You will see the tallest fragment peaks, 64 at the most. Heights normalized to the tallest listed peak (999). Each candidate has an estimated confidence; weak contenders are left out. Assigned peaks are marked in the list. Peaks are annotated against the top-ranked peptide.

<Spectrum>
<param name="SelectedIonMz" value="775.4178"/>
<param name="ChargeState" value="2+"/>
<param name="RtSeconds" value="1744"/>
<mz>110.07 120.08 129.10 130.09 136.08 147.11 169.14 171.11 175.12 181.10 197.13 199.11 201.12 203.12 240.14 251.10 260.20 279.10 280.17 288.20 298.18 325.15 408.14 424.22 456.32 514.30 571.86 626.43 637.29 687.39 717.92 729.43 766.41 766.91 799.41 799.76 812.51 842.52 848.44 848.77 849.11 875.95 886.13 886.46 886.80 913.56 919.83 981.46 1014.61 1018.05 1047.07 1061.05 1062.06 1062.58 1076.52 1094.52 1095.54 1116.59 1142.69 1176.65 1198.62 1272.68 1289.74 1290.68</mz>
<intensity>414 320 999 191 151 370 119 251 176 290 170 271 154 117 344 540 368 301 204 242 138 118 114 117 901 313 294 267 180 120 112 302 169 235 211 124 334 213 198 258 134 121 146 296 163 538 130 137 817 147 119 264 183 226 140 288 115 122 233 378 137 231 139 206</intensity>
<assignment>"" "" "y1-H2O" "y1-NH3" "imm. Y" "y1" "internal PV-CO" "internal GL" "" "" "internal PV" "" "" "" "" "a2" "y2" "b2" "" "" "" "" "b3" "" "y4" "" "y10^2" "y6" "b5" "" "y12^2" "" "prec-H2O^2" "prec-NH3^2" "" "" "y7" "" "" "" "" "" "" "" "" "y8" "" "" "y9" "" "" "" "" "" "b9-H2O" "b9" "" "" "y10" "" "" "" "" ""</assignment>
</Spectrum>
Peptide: DYEKTTWGLPVIK (prob. 0.99)
Precursor error: +1.5 ppm | Intensity explained: 50% | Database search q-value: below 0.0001 | Protein: Cytochrome-c oxidase (DEACI_0711, A0A8S0WEF1) | Neutral mass: 1548.821 Da | Residues whose order the peaks leave open: G8-L9, P10-V11
Likely co-fragmented peptide: GSPTVLFFQSGHEVGQHLNGYISKPEIR/4 at m/z 775.16, with y1 175.12, y2 288.20, y4 514.30, y6 729.43, y7 842.52, y10 1176.65

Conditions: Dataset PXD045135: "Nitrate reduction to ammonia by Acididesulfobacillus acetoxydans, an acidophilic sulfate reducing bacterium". Taxon: Acididesulfobacillus acetoxydans. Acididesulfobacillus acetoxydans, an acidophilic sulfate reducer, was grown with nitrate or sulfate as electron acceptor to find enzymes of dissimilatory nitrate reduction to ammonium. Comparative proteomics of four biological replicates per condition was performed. Proteolysis was carried out with trypsin. Precursors were fragmented using HCD; instrument: Orbitrap Exploris 480.